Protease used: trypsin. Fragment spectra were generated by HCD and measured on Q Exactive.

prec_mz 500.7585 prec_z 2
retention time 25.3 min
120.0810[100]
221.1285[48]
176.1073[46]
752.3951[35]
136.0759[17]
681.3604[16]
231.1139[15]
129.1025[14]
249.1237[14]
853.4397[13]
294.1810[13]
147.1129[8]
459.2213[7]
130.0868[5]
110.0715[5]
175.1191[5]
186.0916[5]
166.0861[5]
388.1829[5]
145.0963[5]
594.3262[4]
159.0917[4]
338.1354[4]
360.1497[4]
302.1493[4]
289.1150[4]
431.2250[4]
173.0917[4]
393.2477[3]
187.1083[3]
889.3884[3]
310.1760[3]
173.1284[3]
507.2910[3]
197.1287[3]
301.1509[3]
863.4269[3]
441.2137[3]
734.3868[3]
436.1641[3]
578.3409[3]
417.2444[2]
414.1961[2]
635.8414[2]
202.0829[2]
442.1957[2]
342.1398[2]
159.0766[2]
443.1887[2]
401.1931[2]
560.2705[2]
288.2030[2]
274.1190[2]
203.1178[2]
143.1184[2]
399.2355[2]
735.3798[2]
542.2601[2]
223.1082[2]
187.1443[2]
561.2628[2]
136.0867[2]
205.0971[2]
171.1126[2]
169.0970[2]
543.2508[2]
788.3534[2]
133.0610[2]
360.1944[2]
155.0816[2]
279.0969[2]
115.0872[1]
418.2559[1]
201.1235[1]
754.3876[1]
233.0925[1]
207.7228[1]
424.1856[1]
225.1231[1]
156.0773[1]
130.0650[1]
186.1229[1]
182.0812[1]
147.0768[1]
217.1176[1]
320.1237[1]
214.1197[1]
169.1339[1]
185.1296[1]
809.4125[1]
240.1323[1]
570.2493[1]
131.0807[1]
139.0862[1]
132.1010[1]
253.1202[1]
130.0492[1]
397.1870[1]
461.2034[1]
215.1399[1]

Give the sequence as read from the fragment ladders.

At charge 2+, a precursor m/z of 500.7585 gives a neutral mass of 999.502 Da.

y series, C-terminal end first, starting from the mass of water plus a proton (19.018):
y1 147.1129: +128.0951 = K
y2 294.1810: +147.0681 = F
y3 393.2477: +99.0667 = V
y4 507.2910: +114.0433 = N
y5 594.3262: +87.0352 = S
y6 681.3604: +87.0342 = S
y7 752.3951: +71.0347 = A
y8 853.4397: +101.0446 = T
The whole peptide (MH+) lies 147.07 above the last y ion, matching F

Spectrum assigned to FTASSNVFK (calc. 999.503 Da).

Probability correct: 0.99
Assigned peaks: 120.0810 = Imm-F | 129.1025 = y1-H2O | 130.0868 = y1-NH3 | 131.0807 = int. AS-CO | 145.0963 = int. TA-CO | 147.1129 = y1 | 155.0816 = int. TA-H2O | 159.0766 = int. AS | 173.0917 = int. TA | 186.1229 = int. NV-CO | 202.0829 = int. SN | 214.1197 = int. NV | 221.1285 = a2 | 231.1139 = b2-H2O | 249.1237 = b2 | 289.1150 = int. SSN | 294.1810 = y2 | 301.1509 = int. SNV | 302.1493 = b3-H2O | 360.1497 = int. ASSN | 388.1829 = int. SSNV | 393.2477 = y3 | 507.2910 = y4 | 594.3262 = y5 | 681.3604 = y6 | 734.3868 = y7-H2O | 752.3951 = y7 | 853.4397 = y8